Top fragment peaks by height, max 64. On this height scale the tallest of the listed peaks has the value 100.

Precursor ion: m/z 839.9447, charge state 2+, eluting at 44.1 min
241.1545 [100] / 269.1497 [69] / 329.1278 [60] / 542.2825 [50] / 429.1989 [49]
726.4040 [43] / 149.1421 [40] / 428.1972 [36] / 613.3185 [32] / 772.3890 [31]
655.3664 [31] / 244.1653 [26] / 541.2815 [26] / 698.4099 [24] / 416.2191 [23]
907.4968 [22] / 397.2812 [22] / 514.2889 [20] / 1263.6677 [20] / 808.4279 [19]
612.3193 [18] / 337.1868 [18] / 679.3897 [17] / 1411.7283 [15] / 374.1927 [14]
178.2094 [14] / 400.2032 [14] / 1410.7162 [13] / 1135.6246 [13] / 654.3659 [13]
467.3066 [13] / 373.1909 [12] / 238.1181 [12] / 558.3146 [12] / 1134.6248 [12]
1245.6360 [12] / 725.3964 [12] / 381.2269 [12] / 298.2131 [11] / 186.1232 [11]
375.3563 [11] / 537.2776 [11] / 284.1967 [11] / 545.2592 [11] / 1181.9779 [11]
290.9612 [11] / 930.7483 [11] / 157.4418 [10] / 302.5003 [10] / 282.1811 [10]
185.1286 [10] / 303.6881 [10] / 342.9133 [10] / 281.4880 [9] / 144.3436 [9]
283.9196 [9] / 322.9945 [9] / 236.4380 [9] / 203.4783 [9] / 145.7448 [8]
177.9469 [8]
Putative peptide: [+26.0157]-ELFENLVELGQHPK, probability 0.85
Calculated mass: 1677.8726 Da | Mass error: +1.3 ppm | Bonds covered: 8 of 13 | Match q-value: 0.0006 | Protein match: Amidophosphoribosyltransferase (Fjoh_1130, A5FKV7) | Residues: 162-175 | Species: Flavobacterium johnsoniae | Observed mass: 1677.875 Da
Peak identities: 241.1545 a2; 244.1653 y2; 269.1497 b2; 381.2269 y3; 416.2191 b3; 545.2592 b4; 679.3897 y6; 772.3890 b6; 808.4279 y7; 907.4968 y8; 1134.6248 y10; 1135.6246 y10 isotope; 1263.6677 y11; 1410.7162 y12; 1411.7283 y12 isotope

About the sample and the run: Species: Flavobacterium johnsoniae UW101. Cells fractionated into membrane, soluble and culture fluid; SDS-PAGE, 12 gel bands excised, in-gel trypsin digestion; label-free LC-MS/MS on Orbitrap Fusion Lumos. Protease: trypsin. Mass spectrometer used: Orbitrap Fusion Lumos.